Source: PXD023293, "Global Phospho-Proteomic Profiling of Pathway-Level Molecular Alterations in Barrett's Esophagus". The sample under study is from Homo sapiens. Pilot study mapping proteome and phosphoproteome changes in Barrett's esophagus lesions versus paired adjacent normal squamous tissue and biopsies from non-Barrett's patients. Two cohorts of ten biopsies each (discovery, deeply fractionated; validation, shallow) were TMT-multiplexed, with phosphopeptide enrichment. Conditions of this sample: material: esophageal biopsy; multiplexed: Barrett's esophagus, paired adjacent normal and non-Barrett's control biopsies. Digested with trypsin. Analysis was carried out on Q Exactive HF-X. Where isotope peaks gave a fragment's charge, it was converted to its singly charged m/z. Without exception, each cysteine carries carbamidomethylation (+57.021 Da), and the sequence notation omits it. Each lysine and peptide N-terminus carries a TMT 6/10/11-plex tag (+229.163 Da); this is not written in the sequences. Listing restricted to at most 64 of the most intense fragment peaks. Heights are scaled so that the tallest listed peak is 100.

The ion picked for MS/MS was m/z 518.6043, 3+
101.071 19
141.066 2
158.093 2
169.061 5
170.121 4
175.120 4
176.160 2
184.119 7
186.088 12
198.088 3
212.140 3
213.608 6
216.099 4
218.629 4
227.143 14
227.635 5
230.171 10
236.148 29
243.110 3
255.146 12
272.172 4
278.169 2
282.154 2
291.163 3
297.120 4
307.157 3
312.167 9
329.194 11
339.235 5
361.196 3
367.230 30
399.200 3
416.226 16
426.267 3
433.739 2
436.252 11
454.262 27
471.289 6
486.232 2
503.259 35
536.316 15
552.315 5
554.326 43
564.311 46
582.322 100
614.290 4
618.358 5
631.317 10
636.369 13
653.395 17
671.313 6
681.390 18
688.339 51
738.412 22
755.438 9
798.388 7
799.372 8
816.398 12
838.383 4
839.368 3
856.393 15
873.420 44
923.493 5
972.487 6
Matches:
  HSQVGQGQSSGPR [near certain, 99%]
Mods: only the fixed ones; Molecular formula: C60[13C]4H105N22[15N]O22; Calculated mass: 1552.7909 Da; Precursor error: +0.1 ppm; Share of listed intensity explained: 83%; Species: Homo sapiens
Peaks accounted for:
582.32 → b3
688.34 → y7
564.31 → b3-H2O
873.42 → y9
554.33 → a3
503.26 → y5
367.23 → b1
454.26 → b2
738.41 → b5
101.07 → imm. Q
681.39 → b4
653.40 → a4
416.23 → y4
856.39 → y9-NH3
255.15 → y2-NH3
816.40 → y8
186.09 → internal GQ
329.19 → y3
436.25 → b2-H2O
631.32 → y6
230.17 → intact tag
312.17 → y3-NH3
799.37 → y8-NH3
798.39 → y8-H2O
184.12 → b1^2+
972.49 → y10
671.31 → y7-NH3
339.24 → a1
923.49 → b7
227.64 → b2^2+
216.10 → internal SQ
614.29 → y6-NH3
175.12 → y1
272.17 → y2
218.63 → b2-H2O^2+
399.20 → y4-NH3
307.16 → y6-H2O^2+
243.11 → internal GQG
426.27 → a2
361.20 → b5-NH3^2+
198.09 → internal SQ-H2O
433.74 → b6^2+
158.09 → y1-NH3
486.23 → y5-NH3